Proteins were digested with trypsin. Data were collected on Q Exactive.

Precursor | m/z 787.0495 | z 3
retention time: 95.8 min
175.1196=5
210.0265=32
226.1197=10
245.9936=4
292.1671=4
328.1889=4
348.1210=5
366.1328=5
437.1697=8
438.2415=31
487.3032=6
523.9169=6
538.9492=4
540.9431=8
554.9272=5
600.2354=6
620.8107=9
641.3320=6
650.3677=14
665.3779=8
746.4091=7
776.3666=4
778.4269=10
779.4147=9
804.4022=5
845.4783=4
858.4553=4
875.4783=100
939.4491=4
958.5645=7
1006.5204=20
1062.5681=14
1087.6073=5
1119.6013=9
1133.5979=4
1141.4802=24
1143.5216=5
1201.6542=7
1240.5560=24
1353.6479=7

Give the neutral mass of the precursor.
The value is 2358.127 Da, the product of (m/z − 1.00728) and 3.

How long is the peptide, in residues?
20 amino acid residues.

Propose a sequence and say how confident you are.
DSYAYKPNSDVIMPQYAIQR - 99%

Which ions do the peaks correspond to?
175.12 y1
487.30 y4
650.37 y5
778.43 y6
875.48 y7
438.24 y7++
1006.52 y8
1119.60 y9
366.13 b3
437.17 b4
600.24 b5
1141.48 b10
1240.56 b11
1353.65 b12
858.46 y7-NH3
1201.65 y10-NH3
348.12 b3-H2O
226.12 int PQ
292.17 int YK
328.19 int DVI

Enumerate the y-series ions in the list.
y1, y4, y5, y6, y7, y8 and y9.

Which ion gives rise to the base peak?
The ion observed at m/z 875.4783 is y7. It represents the last 7 residues (PQYAIQR), charge 1+.

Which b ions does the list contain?
b3, b4, b5, b10, b11 and b12.

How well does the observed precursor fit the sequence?
Computed m/z 787.0511, giving -2.0 ppm error.